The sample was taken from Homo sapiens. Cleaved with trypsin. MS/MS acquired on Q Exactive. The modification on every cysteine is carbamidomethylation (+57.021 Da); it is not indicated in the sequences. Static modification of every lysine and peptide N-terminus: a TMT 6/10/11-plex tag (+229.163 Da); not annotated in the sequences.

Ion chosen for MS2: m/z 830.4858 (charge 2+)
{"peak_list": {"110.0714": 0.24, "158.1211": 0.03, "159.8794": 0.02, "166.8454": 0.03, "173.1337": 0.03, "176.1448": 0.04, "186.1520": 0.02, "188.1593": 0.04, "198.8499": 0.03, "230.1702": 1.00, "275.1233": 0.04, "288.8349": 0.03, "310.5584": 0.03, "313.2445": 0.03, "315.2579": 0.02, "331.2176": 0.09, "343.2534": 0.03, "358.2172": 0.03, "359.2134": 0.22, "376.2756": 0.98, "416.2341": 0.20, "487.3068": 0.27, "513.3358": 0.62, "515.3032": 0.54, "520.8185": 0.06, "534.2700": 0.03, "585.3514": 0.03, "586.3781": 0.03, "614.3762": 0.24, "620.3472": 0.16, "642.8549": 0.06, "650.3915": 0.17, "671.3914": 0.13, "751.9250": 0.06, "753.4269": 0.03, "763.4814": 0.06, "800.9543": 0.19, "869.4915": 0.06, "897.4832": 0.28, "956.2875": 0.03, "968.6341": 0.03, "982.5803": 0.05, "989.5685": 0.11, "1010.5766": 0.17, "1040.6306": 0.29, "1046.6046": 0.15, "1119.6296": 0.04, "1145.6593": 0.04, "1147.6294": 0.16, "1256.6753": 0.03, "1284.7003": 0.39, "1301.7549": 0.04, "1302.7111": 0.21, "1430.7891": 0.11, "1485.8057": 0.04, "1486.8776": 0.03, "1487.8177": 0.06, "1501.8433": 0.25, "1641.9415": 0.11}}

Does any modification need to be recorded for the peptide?
None to report.

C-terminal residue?
Lysine (K)

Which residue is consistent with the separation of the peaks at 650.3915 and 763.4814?
gap=113.0899; residue=leucine or isoleucine (L/I); residue mass=113.0841

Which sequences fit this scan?
EGVVGPELHHK (99%)

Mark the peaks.
110.0714: immonium H, 230.1702: cleaved tag, 275.1233: internal HH, 331.2176: a1, 359.2134: b1, 376.2756: y1, 416.2341: b2, 487.3068: a3, 513.3358: y2, 515.3032: b3, 586.3781: a4, 614.3762: b4, 642.8549: b10²⁺, 650.3915: y3, 671.3914: b5, 763.4814: y4, 869.4915: a7, 897.4832: b7, 982.5803: a8, 989.5685: y6, 1010.5766: b8, 1046.6046: y7, 1145.6593: y8, 1147.6294: b9, 1284.7003: b10, 1301.7549: y10